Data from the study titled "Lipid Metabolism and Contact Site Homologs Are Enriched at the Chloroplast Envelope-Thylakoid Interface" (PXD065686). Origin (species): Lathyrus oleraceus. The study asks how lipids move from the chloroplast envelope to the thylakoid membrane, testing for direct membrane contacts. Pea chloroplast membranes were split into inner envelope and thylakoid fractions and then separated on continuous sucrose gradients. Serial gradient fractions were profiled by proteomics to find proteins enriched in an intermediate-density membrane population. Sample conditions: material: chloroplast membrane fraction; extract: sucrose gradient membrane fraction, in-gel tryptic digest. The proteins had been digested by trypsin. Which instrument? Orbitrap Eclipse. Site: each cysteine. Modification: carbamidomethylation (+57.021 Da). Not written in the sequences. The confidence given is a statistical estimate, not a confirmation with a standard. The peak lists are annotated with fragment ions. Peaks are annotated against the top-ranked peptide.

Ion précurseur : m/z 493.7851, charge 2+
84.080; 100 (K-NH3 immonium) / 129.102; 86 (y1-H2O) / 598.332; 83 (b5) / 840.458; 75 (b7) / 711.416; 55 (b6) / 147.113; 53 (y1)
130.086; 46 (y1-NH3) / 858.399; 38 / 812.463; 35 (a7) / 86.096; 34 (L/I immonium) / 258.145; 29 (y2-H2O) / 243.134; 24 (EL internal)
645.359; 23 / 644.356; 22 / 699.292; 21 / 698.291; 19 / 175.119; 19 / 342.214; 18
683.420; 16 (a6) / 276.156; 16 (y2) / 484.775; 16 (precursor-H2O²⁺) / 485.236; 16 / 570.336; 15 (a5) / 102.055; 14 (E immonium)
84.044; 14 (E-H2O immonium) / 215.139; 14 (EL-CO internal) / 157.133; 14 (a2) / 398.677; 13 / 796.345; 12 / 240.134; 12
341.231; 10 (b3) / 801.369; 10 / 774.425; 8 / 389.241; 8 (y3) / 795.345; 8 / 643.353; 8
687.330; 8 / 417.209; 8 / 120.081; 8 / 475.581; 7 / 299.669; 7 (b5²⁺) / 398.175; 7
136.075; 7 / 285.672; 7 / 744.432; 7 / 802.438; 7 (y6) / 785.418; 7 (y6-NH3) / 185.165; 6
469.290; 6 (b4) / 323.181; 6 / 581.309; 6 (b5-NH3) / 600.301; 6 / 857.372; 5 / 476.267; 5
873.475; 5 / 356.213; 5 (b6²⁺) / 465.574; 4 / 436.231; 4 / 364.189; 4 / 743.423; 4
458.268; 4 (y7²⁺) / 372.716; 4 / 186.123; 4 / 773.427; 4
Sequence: ALRQELEK
Conf.: confident, 99%
Mods: none
Molecular formula: C42H75N13O14
Calculated mass: 985.5556 Da
Error: +0.0 ppm
Explained intensity: 69%
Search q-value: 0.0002
Order not fixed by the main ion series: none